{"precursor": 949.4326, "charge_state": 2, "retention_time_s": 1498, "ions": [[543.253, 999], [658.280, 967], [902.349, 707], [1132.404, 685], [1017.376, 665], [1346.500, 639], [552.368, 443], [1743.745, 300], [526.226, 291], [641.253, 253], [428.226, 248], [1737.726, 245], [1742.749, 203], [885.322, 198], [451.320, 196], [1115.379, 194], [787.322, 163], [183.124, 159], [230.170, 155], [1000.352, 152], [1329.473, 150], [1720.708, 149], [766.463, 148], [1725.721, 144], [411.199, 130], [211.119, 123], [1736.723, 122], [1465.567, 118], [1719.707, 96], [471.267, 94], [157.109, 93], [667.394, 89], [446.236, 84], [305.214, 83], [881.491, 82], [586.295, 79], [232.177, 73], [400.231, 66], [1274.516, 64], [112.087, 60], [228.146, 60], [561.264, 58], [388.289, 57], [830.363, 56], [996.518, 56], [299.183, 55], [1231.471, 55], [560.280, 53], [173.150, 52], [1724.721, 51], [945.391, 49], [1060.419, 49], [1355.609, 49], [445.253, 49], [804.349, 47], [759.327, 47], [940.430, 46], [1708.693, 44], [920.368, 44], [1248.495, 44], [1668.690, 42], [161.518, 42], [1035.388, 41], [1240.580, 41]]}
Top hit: RAAEDDEDDDVDTK(tmtpro) (confidence 0.99)
Mods: a TMTpro tag on K14
Elemental formula: C69[13C]7H121N19[15N]2O35
Calculated mass: 1896.8509 Da
From protein: Prothymosin alpha (PTMA, P06454)
Protein positions: 90-103
Organism: Homo sapiens
Precursor neutral mass: 1896.851 Da
Ions assigned: 451.320 [y1] | 552.368 [y2] | 667.394 [y3] | 766.463 [y4] | 881.491 [y5] | 996.518 [y6] | 1240.580 [y8] | 1355.609 [y9] | 228.146 [b2] | 299.183 [b3] | 428.226 [b4] | 543.253 [b5] | 658.280 [b6] | 787.322 [b7] | 902.349 [b8] | 1017.376 [b9] | 1132.404 [b10] | 1231.471 [b11] | 1346.500 [b12] | 1724.721 [y13-NH3] | 211.119 [b2-NH3] | 411.199 [b4-NH3] | 526.226 [b5-NH3] | 641.253 [b6-NH3] | 885.322 [b8-NH3] | 1000.352 [b9-NH3] | 1115.379 [b10-NH3] | 1329.473 [b12-NH3] | 400.231 [a4] | 759.327 [a7] | 940.430 [p-H2O++] | 112.087 [imm(R-NH3)] | 305.214 [tag ion]

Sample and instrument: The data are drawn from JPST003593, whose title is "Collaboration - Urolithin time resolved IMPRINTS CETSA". The sample was obtained from Homo sapiens. Cleaved with trypsin. Which instrument and fragmentation? Q Exactive and HCD.